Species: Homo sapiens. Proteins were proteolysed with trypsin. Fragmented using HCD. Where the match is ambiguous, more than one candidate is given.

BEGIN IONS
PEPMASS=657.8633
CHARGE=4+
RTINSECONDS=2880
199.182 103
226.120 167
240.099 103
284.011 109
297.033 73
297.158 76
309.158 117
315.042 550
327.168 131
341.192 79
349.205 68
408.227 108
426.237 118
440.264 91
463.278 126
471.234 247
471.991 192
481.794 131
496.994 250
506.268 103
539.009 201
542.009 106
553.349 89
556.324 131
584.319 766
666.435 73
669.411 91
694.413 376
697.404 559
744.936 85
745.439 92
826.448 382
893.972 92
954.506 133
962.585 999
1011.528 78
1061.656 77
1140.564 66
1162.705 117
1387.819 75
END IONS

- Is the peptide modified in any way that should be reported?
  No.

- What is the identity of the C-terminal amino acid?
  Lysine, i.e. K.

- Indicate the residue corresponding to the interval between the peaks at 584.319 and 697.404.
  Gap of 113.085 observed, consistent with residue mass 113.084 for leucine or isoleucine (L/I).

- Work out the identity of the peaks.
  341.192 = y3 +GHK | 440.264 = y4 +V | 553.349 = y5 +L | 666.435 = y6 +I | 962.585 = y9 +PAQ | 481.794 = y9++ | 1061.656 = y10 +V | 1162.705 = y11 +T | 1387.819 = y13 +PQ | 694.413 = y13++ | 463.278 = y13+++ | 744.936 = y14++ +T | 471.234 = b4 | 584.319 = b5 +L | 697.404 = b6 +L | 349.205 = b6++ | 826.448 = b7 +E | 954.506 = b8 +Q | 1011.528 = b9 +G | 506.268 = b9++ | 1140.564 = b10 +E | 556.324 = a5 | 669.411 = a6 | 226.120 = internal PQ | 297.158 = internal PAQ | 309.158 = internal TPQ-H2O | 327.168 = internal TPQ | 426.237 = internal PQTV | 745.439 = y14++ iso1

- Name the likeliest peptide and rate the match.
  1) RAENLLEQGETPQTVPAQILVGHK (high)

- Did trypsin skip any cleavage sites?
  n = 1; after R1.

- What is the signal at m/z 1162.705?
  m/z: 1162.705 | Ion: y11 | Description: the last 11 residues (TVPAQILVGHK), charge 1+

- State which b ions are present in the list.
  b4, b5, b6, b7, b8, b9 and b10.

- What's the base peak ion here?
  m/z 962.585 is identified as y9, representing the last 9 residues (PAQILVGHK), charge 1+.